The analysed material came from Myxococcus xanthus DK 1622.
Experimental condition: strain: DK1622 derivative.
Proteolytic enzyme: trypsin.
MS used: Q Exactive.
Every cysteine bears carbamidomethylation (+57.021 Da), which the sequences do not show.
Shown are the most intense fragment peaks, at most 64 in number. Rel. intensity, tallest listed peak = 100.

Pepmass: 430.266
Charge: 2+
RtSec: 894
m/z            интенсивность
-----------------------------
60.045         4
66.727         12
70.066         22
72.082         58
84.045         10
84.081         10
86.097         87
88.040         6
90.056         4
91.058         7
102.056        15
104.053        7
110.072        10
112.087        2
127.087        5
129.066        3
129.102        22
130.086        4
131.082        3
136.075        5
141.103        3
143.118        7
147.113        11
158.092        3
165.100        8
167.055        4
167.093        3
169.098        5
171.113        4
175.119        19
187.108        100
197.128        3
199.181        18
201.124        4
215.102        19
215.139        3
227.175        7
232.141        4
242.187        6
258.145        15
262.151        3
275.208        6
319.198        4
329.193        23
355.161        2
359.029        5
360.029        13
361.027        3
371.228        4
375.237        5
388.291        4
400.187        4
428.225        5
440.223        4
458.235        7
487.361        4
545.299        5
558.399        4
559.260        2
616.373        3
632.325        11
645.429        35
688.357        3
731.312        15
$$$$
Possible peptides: {"DVSAVLKK": 0.99}
Matched intensity: 58%
Bond coverage: 6 of 7
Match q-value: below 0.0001
Taxon: Myxococcus xanthus
Measured neutral mass: 858.517 Da
Assigned peaks: 60.045 -> immonium S, 72.082 -> immonium V, 84.081 -> immonium K-NH3, 86.097 -> immonium L/I, 88.040 -> a1, 129.102 -> y1-H2O, 130.086 -> y1-NH3, 143.118 -> int AV-CO, 147.113 -> y1, 171.113 -> int AV, 187.108 -> a2, 215.102 -> b2, 242.187 -> int LK, 258.145 -> int VSA, 275.208 -> y2, 355.161 -> b4-H2O, 371.228 -> int SAVL, 388.291 -> y3, 487.361 -> y4, 558.399 -> y5, 645.429 -> y6
Probable second peptide in the scan: GRVDMGDVEPGR [z=3] - 175.119 -> y1, 232.141 -> y2, 329.193 -> y3, 428.225 -> b4, 458.235 -> y4, 731.312 -> b7